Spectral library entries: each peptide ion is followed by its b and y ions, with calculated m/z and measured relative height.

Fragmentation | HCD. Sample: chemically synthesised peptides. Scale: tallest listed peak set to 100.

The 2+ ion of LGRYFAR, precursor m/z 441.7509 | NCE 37
- mass=171.113, height=7.2 b2
- mass=175.119, height=100.0 y1
- mass=246.156, height=6.2 y2
- mass=327.214, height=18.6 b3
- mass=356.698, height=4.1 y5^2
- mass=385.209, height=9.3 y6^2
- mass=393.224, height=16.5 y3
- mass=490.277, height=8.2 b4
- mass=556.288, height=42.3 y4
- mass=637.346, height=17.5 b5
- mass=708.383, height=17.5 b6

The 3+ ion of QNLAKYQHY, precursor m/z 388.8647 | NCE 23
- mass=182.081, height=16.0 y1
- mass=243.109, height=4.0 b2
- mass=305.635, height=10.0 y4^2
- mass=319.140, height=21.0 y2
- mass=356.193, height=2.0 b3
- mass=369.682, height=62.0 y5^2
- mass=405.201, height=100.0 y6^2
- mass=427.230, height=1.0 b4
- mass=447.199, height=11.0 y3
- mass=461.743, height=62.0 y7^2
- mass=492.257, height=9.0 b8^2
- mass=518.764, height=26.0 y8^2
- mass=610.262, height=38.0 y4
- mass=718.388, height=1.0 b6
- mass=738.357, height=9.0 y5
- mass=809.394, height=7.0 y6

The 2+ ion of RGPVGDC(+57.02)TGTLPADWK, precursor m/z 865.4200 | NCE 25
- mass=147.113, height=11.0 y1
- mass=333.192, height=100.0 y2
- mass=410.251, height=2.0 b4
- mass=448.219, height=10.0 y3
- mass=519.256, height=2.0 y4
- mass=582.299, height=17.0 b6
- mass=616.309, height=54.0 y5
- mass=699.328, height=6.0 b14^2
- mass=729.393, height=4.0 y6
- mass=792.367, height=11.0 b15^2
- mass=887.462, height=2.0 y8
- mass=1001.447, height=6.0 b10
- mass=1114.531, height=57.0 b11
- mass=1148.541, height=10.0 y10
- mass=1282.621, height=6.0 b13
- mass=1397.648, height=66.0 b14
- mass=1583.727, height=6.0 b15

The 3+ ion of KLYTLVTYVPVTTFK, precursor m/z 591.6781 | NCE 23
- mass=346.703, height=44.0 y6^2
- mass=359.729, height=2.0 b6^2
- mass=396.237, height=8.0 y7^2
- mass=410.252, height=8.0 b7^2
- mass=491.784, height=9.0 b8^2
- mass=496.277, height=2.0 y4
- mass=528.292, height=5.0 y9^2
- mass=541.318, height=12.0 b9^2
- mass=595.345, height=2.0 y5
- mass=619.381, height=8.0 b5
- mass=692.398, height=100.0 y6
- mass=718.450, height=10.0 b6
- mass=791.466, height=9.0 y7
- mass=819.497, height=11.0 b7
- mass=954.529, height=6.0 y8
- mass=982.561, height=23.0 b8
- mass=1055.577, height=4.0 y9
- mass=1081.629, height=7.0 b9

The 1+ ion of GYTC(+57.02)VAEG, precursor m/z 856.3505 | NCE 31
- mass=205.082, height=9.0 y2
- mass=221.092, height=82.0 b2
- mass=322.140, height=100.0 b3
- mass=482.170, height=44.0 b4
- mass=535.218, height=47.0 y5
- mass=581.239, height=39.0 b5
- mass=652.276, height=25.0 b6
- mass=781.319, height=9.0 b7

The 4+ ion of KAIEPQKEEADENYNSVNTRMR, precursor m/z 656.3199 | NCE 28
- mass=175.119, height=16.7 y1
- mass=200.139, height=10.4 b2
- mass=313.223, height=16.7 b3
- mass=442.266, height=25.0 b4
- mass=462.761, height=10.4 b8^2
- mass=527.282, height=8.3 b9^2
- mass=563.308, height=6.2 y4
- mass=570.783, height=12.5 y9^2
- mass=627.804, height=25.0 y10^2
- mass=667.377, height=16.7 b6
- mass=692.325, height=37.5 y11^2
- mass=695.320, height=10.4 y17^3
- mass=727.671, height=100.0 y18^3
- mass=749.839, height=35.4 y12^2
- mass=770.685, height=18.8 y19^3
- mass=785.357, height=45.8 y13^2
- mass=808.380, height=35.4 y20^3
- mass=832.059, height=72.9 y21^3
- mass=849.879, height=54.2 y14^2
- mass=914.400, height=58.3 y15^2
- mass=978.447, height=20.8 y16^2
- mass=1091.003, height=14.6 y18^2

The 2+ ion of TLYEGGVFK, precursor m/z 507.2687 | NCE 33
- mass=147.113, height=18.0 y1
- mass=215.139, height=40.0 b2
- mass=294.181, height=56.0 y2
- mass=378.202, height=3.0 b3
- mass=393.250, height=6.0 y3
- mass=400.203, height=2.0 y7^2
- mass=450.271, height=6.0 y4
- mass=507.293, height=57.0 y5
- mass=636.335, height=35.0 y6
- mass=799.398, height=100.0 y7
- mass=912.483, height=4.0 y8

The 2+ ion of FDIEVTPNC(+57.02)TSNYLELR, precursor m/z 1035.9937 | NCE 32
- mass=175.119, height=7.0 y1
- mass=263.103, height=20.0 b2
- mass=288.203, height=16.0 y2
- mass=376.187, height=15.0 b3
- mass=417.246, height=7.0 y3
- mass=505.229, height=17.0 b4
- mass=530.330, height=6.0 y4
- mass=578.277, height=1.0 y9^2
- mass=604.298, height=5.0 b5
- mass=683.825, height=10.0 y11^2
- mass=693.393, height=3.0 y5
- mass=705.345, height=4.0 b6
- mass=734.348, height=4.0 y12^2
- mass=807.436, height=4.0 y6
- mass=894.468, height=8.0 y7
- mass=995.516, height=9.0 y8
- mass=1155.546, height=8.0 y9
- mass=1269.589, height=7.0 y10
- mass=1366.642, height=100.0 y11
- mass=1467.690, height=36.0 y12
- mass=1566.758, height=10.0 y13
- mass=1695.801, height=4.0 y14

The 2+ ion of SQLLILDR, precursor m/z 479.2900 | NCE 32
- mass=175.119, height=28.0 y1
- mass=216.098, height=100.0 b2
- mass=290.146, height=6.0 y2
- mass=329.182, height=28.0 b3
- mass=403.230, height=25.0 y3
- mass=442.266, height=4.0 b4
- mass=516.314, height=56.0 y4
- mass=629.398, height=72.0 y5
- mass=742.482, height=95.0 y6

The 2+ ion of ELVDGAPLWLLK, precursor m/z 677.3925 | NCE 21
- mass=147.113, height=11.0 y1
- mass=243.134, height=56.0 b2
- mass=260.197, height=18.0 y2
- mass=342.202, height=20.0 b3
- mass=373.281, height=18.0 y3
- mass=385.252, height=2.0 y6^2
- mass=457.229, height=10.0 b4
- mass=514.251, height=2.0 b5
- mass=556.329, height=19.0 y10^2
- mass=559.360, height=9.0 y4
- mass=585.288, height=17.0 b6
- mass=612.871, height=2.0 y11^2
- mass=672.444, height=1.0 y5
- mass=769.497, height=100.0 y6
- mass=795.425, height=2.0 b8
- mass=840.534, height=10.0 y7
- mass=897.556, height=39.0 y8
- mass=981.504, height=4.0 b9
- mass=1012.583, height=79.0 y9
- mass=1094.588, height=6.0 b10
- mass=1111.651, height=39.0 y10
- mass=1207.672, height=3.0 b11